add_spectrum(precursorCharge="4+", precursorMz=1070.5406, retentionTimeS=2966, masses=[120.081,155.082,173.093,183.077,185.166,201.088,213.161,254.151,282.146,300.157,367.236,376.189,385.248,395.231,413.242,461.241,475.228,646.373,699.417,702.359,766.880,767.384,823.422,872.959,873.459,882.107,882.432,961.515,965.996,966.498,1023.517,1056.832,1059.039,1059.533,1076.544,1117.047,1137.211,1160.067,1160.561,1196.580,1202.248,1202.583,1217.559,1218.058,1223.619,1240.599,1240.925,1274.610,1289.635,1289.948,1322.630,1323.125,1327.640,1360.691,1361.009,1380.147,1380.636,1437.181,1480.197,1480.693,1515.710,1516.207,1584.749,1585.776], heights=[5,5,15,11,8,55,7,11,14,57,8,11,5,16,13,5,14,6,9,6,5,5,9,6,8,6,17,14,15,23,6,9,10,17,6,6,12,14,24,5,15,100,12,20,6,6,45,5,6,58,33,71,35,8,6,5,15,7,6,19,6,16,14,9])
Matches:
1) EAVLFDPVLQHASLDPLDSDADWVLEVGFRPGVTDNEGR	99%
Modified residues: none
Backbone bonds with an ion: 19 of 38
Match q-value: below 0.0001
From protein: Phosphoribosylformylglycinamidine synthase subunit PurL (purL, A0A0H3A5G7)
Protein positions: 58-96
Species: Nitratidesulfovibrio vulgaris
Precursor neutral mass: 4278.133 Da
Fragment matches: 120.08 [imm. F], 173.09 [a2], 183.08 [b2-H2O], 201.09 [b2], 254.15 [internal PGV], 282.15 [b3-H2O], 300.16 [b3], 376.19 [internal LFD], 385.25 [a4], 395.23 [b4-H2O], 413.24 [b4], 475.23 [y4], 646.37 [internal PVLQHA], 702.36 [y13^2+], 766.88 [y14^2+], 767.38 [y14^2+ isotope], 823.42 [y15^2+], 872.96 [y16^2+], 873.46 [y16^2+ isotope], 882.11 [y24^3+], 966.00 [y17^2+], 966.50 [y17^2+ isotope], 1023.52 [y18^2+], 1059.04 [y19^2+], 1059.53 [y19^2+ isotope], 1160.07 [y21^2+], 1160.56 [y21^2+ isotope], 1202.25 [y33^3+], 1217.56 [y22^2+], 1218.06 [y22^2+ isotope], 1240.60 [y34^3+], 1289.64 [y35^3+], 1322.63 [y24^2+], 1323.13 [y24^2+ isotope], 1380.15 [y25^2+], 1480.20 [y27^2+], 1480.69 [y27^2+ isotope], 1515.71 [y28^2+], 1516.21 [y28^2+ isotope]

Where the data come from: Species listed for the study: Nitratidesulfovibrio vulgaris str. Hildenborough and Methanococcus maripaludis S2. Sample details: material: whole cells; medium: CCMA medium, anaerobic, 37 °C; time: stationary phase. The proteins had been digested by trypsin. The instrument was Orbitrap Exploris 480, and the fragmentation method was HCD.